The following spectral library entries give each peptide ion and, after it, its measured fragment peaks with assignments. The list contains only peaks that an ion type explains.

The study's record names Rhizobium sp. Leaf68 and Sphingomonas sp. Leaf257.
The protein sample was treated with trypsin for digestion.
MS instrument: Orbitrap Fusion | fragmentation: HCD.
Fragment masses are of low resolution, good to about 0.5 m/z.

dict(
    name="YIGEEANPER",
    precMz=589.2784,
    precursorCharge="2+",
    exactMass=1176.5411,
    ms2={
    249.12: (100, "a2"),
    901.46: (80, "y8"),
    586.26: (19, "y5"),
    715.32: (16, "y6"),
    277.13: (14, "b2"),
    902.41: (14, "y8 iso1"),
    401.26: (12, "y3"),
    175.09: (8, "y1"),
    515.30: (7, "y4"),
    716.21: (5, "y6 iso1"),
    334.22: (4, "b3")
}
)
P(correct): 0.99

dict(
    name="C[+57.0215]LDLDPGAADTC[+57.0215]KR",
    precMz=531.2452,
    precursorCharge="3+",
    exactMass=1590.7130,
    ms2={
    488.31: (100, "y9++"),
    246.12: (40, "a2"),
    750.49: (19, "y6"),
    617.32: (13, "b5"),
    175.07: (12, "y1"),
    975.49: (11, "y9"),
    389.17: (11, "b3"),
    545.73: (10, "y10++"),
    679.45: (9, "y5"),
    821.42: (8, "y7"),
    564.26: (8, "y4"),
    133.04: (7, "a1"),
    878.39: (6, "y8"),
    274.02: (6, "b2"),
    479.28: (6, "y9-H2O++")
}
)
P(correct): 0.99